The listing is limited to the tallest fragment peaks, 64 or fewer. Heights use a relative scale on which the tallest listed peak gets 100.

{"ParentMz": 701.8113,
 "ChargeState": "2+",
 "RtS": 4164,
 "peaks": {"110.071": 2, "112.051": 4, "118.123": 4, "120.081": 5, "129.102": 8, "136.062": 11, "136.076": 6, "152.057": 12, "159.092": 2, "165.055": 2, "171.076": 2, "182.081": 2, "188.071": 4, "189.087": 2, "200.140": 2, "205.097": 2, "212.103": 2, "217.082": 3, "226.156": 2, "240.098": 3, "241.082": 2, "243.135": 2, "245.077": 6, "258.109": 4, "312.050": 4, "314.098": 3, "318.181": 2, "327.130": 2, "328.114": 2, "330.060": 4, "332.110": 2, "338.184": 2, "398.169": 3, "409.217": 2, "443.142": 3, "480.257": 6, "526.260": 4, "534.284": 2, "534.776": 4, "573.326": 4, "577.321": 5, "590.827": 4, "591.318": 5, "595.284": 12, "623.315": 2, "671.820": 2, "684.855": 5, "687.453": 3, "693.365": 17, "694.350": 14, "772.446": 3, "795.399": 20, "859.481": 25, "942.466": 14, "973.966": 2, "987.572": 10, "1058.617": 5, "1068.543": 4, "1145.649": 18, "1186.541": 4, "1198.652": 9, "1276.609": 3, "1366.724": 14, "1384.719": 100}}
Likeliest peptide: ESDEFTVDAARY
ID confidence: 0.99
Elemental formula: C60H87N15O24 | Calculated mass: 1401.6048 Da | Precursor error: +2.3 ppm | Cleavages seen: 10 of 11 | Protein match: Histone-lysine N-methyltransferase SUV39H2 (SUV39H2, Q9H5I1) | Position in protein: 311-322
Ion assignments:
y7: 795.40
y6: 694.35
y8: 942.47
y5: 595.28
imm. Y: 136.08
y4: 480.26
imm. F: 120.08
y10: 1186.54
internal DAA: 258.11
b3-H2O: 314.10
b4-H2O: 443.14
b2: 217.08
y1: 182.08
a2: 189.09
y3: 409.22
b3: 332.11
y2: 338.18

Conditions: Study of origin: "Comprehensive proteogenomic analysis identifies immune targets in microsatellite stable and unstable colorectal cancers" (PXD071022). In terms of species, the sample is from Homo sapiens. Conditions of this sample: material: primary tumor tissue (rectum); clinical group: rectum adenocarcinoma; extract: HLA class I peptides (W6/32 immunoprecipitation). Proteolytic digestion was not part of the sample preparation. The data come from Orbitrap Ascend.